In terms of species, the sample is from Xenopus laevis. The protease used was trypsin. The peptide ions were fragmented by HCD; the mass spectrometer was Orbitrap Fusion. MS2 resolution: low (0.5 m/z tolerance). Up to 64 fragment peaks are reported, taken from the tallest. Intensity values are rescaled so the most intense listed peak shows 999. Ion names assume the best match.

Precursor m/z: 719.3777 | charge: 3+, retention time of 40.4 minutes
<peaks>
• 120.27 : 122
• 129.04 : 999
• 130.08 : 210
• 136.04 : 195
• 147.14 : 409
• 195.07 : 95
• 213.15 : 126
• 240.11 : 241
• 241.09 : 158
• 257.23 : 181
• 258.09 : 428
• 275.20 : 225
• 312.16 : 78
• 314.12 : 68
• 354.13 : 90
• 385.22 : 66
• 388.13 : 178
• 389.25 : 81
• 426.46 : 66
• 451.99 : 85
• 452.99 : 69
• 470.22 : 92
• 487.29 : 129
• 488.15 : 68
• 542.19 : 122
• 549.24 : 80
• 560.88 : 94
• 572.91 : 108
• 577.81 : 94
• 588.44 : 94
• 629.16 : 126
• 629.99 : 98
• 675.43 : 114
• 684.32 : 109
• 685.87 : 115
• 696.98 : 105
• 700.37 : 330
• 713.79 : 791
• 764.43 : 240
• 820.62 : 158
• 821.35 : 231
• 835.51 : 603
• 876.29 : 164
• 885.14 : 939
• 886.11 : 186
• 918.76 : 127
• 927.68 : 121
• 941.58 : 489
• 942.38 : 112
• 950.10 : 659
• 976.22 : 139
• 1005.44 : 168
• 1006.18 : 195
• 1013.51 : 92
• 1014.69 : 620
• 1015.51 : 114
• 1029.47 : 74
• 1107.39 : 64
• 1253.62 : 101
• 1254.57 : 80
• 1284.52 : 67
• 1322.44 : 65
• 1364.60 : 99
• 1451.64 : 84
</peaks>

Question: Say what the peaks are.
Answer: y1-H2O+ at 129.04, y1+ at 147.14, b2-H2O+ at 240.11, y2-H2O+ at 257.23, b2+ at 258.09, y2+ at 275.20, y3+ at 388.13, y4-NH3+ at 470.22, y4+ at 487.29, b10++ at 542.19, y10++ at 572.91, b5+ or y11++ at 629.16, y13++ at 700.37, precursor-H2O+++ at 713.79, y14++ at 764.43, y15++ at 821.35, b15++ at 835.51, b16++ at 885.14, b17++ at 941.58, y17++ at 950.10, b18++ or y18-H2O++ at 1005.44, y18++ at 1014.69

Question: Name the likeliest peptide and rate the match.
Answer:
1. KEEELQAALARGDEEVLQK, almost certain, 99%

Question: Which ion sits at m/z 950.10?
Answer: At m/z 950.10 the ion is y17++, which denotes the last 17 residues (EELQAALARGDEEVLQK), charge 2+.

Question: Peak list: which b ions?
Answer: b2, b10, b15, b16 and b17.

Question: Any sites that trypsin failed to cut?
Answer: 2: after K1 and R11.